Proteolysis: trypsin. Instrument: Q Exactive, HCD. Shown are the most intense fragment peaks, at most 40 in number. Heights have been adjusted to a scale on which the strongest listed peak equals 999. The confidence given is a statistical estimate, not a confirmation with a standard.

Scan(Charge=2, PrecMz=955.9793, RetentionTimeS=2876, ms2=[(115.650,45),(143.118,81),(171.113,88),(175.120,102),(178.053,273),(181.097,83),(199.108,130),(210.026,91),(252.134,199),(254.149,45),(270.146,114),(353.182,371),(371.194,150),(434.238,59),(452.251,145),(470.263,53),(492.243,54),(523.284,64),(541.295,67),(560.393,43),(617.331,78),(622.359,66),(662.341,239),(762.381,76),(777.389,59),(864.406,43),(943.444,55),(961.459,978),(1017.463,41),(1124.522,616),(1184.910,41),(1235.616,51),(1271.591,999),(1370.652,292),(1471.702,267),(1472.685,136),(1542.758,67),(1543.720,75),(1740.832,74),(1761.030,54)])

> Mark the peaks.
175.120: y1, 492.243: y4, 662.341: y6, 777.389: y7, 864.406: y8, 961.459: y9, 1124.522: y10, 1271.591: y11, 1370.652: y12, 1471.702: y13, 1542.758: y14, 1740.832: y16, 171.113: b2, 541.295: b6, 943.444: y9-18, 523.284: b6-18, 622.359: b7-18, 143.118: a2, 181.097: PT-18 internal, 199.108: PT internal, 252.134: PTA-18 internal, 270.146: PTA internal, 371.194: PTAT internal, 470.263: PTATV internal, 617.331: PTATVF internal

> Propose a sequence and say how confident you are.
AVPTATVFYPSDAVSTER - firm, 99%

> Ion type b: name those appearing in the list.
b2 and b6.

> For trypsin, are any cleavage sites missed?
Missed cleavages: none.

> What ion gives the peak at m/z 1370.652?
The peak at m/z 1370.652 is y12: the last 12 residues (VFYPSDAVSTER), charge 1+.

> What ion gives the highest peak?
The ion y11 gives the peak at m/z 1271.591; it corresponds to the last 11 residues (FYPSDAVSTER), charge 1+.